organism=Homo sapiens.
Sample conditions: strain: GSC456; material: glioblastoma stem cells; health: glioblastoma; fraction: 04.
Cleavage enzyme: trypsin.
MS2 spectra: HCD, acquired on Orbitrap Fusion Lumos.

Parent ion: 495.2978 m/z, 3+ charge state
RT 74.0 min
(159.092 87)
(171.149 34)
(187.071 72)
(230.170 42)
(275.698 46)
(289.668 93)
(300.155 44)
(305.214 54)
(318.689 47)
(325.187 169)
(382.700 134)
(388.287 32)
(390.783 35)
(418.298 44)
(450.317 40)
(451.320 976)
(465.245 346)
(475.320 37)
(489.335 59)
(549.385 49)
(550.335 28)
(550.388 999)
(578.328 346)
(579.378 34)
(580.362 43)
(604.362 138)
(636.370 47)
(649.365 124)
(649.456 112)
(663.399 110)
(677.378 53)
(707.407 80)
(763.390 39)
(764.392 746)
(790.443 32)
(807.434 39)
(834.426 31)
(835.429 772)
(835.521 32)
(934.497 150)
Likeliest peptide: [TMTpro]-C[Carbamidomethyl]LADAVVK[TMTpro] (high)
Modified residues: a TMTpro tag on the N-terminus, carbamidomethylation on C1 and a TMTpro tag on K8; Precursor error: -0.6 ppm; Cleavages seen: 7 of 7; Taxon: Homo sapiens; Order taken from the database: none
Annotation: 187.071: internal AD | 275.698: y2 2+ | 300.155: internal LAD | 305.214: cleaved tag | 451.320: y1 | 465.245: b1 | 550.335: a2 | 550.388: y2 | 578.328: b2 | 649.365: b3 | 649.456: y3 | 764.392: b4 | 807.434: a5 | 835.429: b5 | 835.521: y5 | 934.497: b6